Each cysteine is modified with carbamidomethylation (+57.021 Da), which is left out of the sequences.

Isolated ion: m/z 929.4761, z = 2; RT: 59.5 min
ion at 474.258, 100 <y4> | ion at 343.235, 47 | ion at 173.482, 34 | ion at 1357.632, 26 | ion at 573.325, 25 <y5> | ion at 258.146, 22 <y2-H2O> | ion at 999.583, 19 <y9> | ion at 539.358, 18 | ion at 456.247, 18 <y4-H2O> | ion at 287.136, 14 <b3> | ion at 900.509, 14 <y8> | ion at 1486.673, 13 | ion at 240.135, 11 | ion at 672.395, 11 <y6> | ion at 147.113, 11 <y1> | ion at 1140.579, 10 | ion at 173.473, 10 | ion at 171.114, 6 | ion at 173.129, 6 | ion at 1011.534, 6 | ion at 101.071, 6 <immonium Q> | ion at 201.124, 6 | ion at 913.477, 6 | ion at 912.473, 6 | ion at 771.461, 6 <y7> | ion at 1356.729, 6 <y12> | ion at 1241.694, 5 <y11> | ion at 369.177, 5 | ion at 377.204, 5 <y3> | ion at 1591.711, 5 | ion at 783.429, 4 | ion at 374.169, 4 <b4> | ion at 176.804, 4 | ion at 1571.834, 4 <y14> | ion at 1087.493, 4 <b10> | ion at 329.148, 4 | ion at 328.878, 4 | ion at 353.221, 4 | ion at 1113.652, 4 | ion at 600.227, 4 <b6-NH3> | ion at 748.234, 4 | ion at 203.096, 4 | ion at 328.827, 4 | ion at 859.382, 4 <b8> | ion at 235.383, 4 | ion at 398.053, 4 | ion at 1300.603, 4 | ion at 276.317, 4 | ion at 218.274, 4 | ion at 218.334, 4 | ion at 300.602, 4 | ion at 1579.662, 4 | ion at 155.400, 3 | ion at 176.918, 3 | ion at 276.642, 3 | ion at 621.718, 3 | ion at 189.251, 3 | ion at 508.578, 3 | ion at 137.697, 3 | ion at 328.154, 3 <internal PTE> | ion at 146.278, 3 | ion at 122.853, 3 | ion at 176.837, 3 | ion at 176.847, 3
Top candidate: TGQSQDEIVEVVVPTEK
Probability correct: 99%
Next best: none found
Mods: none
Formula: C79H132N20O31
Theoretical neutral mass: 1856.9367 Da
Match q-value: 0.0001
Source protein: Transcription termination/antitermination protein NusG (nusG, Q727D2)
Location: 35-51
Species: Nitratidesulfovibrio vulgaris
Precursor neutral mass: 1856.938 Da
Looks chimeric with: GLSLEGCEVEDEPVPVK [z=2] - b2 171.114, y3 343.235, y5 539.358, y7 783.429, y8 912.473, y9 1011.534, y10 1140.579, y12 1357.632, y13 1486.673

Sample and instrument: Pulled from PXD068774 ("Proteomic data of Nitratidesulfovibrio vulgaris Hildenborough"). The biological source of the sample is Nitratidesulfovibrio vulgaris str. Hildenborough. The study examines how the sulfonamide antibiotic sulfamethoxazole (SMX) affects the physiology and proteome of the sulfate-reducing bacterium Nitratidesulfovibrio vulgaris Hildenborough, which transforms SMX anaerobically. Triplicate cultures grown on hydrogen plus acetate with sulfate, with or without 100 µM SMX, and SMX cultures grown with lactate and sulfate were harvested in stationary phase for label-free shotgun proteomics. Sample details: strain: Hildenborough DSM 644; material: whole cell pellet; treatment: no sulfamethoxazole; dose: 0 µM; medium: hydrogen, acetate, sulfate; time: day 31, late stationary phase; extract: tryptic digest of crude extract. Proteolytic enzyme: trypsin. Instrument used: Orbitrap Fusion. Fragmentation used: HCD.